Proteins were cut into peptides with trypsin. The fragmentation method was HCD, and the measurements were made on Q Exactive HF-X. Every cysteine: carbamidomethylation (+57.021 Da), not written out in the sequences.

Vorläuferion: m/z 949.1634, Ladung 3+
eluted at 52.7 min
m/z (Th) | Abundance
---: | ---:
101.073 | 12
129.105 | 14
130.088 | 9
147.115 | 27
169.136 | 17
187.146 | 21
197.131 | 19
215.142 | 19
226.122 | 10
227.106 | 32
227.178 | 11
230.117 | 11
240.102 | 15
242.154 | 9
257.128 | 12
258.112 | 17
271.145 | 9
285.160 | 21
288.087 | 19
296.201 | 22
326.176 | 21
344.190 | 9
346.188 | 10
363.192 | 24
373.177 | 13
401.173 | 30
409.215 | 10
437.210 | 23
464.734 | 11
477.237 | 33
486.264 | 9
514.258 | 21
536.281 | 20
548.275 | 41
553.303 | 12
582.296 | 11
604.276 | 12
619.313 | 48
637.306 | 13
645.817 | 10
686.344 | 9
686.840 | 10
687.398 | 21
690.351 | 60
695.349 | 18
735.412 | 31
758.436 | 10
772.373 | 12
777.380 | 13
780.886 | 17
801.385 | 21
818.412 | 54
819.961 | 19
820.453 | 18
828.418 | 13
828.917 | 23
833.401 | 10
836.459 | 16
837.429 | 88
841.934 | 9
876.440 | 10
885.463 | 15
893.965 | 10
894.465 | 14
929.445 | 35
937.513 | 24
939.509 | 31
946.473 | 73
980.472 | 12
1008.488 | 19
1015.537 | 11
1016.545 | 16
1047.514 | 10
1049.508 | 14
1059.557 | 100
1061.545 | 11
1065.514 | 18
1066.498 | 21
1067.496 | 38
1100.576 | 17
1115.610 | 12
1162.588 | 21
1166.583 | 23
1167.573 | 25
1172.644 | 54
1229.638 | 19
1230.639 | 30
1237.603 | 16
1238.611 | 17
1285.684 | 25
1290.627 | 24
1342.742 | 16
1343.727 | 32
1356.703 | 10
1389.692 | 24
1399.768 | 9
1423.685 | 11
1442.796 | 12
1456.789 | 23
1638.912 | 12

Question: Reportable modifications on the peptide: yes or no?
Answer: The answer is no.

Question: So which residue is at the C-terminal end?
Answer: Lysine (K)

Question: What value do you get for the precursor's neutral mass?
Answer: Computed: 2844.468 Da. Method: (m/z − 1.00728) × 3.

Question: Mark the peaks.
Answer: 1059.557 is y10+, 837.429 is b17++, 946.473 is y9+, 690.351 is y7+, 1172.644 is y11+, 818.412 is y8+, 619.313 is y6+, 548.275 is y5+, 929.445 is y9-NH3+, 477.237 is y4+, 401.173 is b4+, 147.115 is y1+, 363.192 is y3+, 1290.627 is b13+, 1389.692 is b14+, 1456.789 is y14+, 828.917 is b17-NH3++, 801.385 is y8-NH3+, 514.258 is b5+, 285.160 is int QVG, 288.087 is b3+, 1008.488 is b10+, 695.349 is b14++, 1065.514 is b11+, 780.886 is b16++, 885.463 is b18-NH3++, 129.105 is y1-H2O+, 894.465 is b18++ 13C, 828.418 is b17-H2O++, 373.177 is a4+, 637.306 is b13-NH3++, 772.373 is b16-NH3++, 257.128 is int QQ, 101.073 is imm. Q, 227.178 is int LI, 230.117 is y4-H2O++, 464.734 is y9-H2O++, 645.817 is b13++, 686.840 is b14-NH3++, 226.122 is int PQ, 876.440 is b9-H2O+, 893.965 is b18++, 130.088 is y1-NH3+, 271.145 is int VGN, 486.264 is a5+, 1399.768 is y13+, 686.344 is b14-H2O++, 242.154 is int LQ

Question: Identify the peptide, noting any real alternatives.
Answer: GDDLIVSHGNGPQVGNLLLQQAAANSEK, probability 0.99
Likely also present: QEPVVIDVEQAPQMAIK, 2+, precursor 948.02. Ions: 258.112 is b2+, 553.303 is b5+, 687.398 is y6+, 758.436 is y7+, 1015.537 is y9+, 1229.638 is y11+